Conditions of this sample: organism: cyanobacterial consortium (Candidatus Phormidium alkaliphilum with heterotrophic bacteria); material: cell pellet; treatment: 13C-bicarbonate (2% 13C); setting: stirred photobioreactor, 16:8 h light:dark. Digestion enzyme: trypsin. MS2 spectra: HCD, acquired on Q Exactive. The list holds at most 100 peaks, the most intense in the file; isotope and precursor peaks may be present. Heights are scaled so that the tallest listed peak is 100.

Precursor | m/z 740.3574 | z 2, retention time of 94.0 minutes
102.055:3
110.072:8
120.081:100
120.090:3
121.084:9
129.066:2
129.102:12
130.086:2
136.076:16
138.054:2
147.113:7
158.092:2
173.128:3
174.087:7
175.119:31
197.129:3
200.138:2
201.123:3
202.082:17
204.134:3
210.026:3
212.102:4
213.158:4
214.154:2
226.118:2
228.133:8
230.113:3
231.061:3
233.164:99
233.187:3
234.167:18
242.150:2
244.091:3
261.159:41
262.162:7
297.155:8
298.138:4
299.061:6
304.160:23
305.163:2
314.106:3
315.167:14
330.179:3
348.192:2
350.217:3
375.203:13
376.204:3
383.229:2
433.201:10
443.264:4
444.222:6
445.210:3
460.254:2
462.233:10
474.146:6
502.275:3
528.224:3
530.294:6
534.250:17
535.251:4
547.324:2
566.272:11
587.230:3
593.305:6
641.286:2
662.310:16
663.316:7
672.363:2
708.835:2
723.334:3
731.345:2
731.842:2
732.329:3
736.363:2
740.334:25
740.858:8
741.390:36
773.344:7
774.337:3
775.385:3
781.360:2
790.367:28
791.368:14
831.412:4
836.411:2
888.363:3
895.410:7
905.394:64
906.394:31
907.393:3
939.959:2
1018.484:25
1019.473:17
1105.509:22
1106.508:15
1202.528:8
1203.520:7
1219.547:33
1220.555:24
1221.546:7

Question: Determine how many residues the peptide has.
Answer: 12 residues in total.

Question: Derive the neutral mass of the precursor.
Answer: The expression (m/z − 1.00728) × 2 evaluates to 1478.700 Da.

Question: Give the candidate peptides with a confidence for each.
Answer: {"FLNSLDQQTEER": 0.99}

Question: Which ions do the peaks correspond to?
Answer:
  102.055 imm. E
  120.081 imm. F
  121.084 imm. F iso1
  158.092 y1-NH3
  173.128 SL-CO internal
  174.087 NS-CO internal
  175.119 y1
  200.138 LN-CO internal
  201.123 SL internal
  202.082 NS internal
  212.102 QT-H2O internal
  228.133 LN internal
  230.113 QT internal
  233.164 a2
  234.167 a2 iso1
  244.091 DQ internal
  261.159 b2
  262.162 b2 iso1
  297.155 LNS-H2O internal
  304.160 y2
  305.163 y2 iso1
  315.167 LNS internal
  375.203 b3
  376.204 b3 iso1
  433.201 y3
  444.222 b4-H2O
  445.210 b4-NH3
  462.233 b4
  534.250 y4
  535.251 y4 iso1
  662.310 y5
  663.316 y5 iso1
  731.345 prec-H2O++
  731.842 prec-NH3++
  773.344 y6-NH3
  790.367 y6
  791.368 y6 iso1
  888.363 y7-NH3
  905.394 y7
  906.394 y7 iso1
  907.393 y7 iso2
  1018.484 y8
  1105.509 y9
  1106.508 y9 iso1
  1202.528 y10-NH3
  1219.547 y10
  1220.555 y10 iso1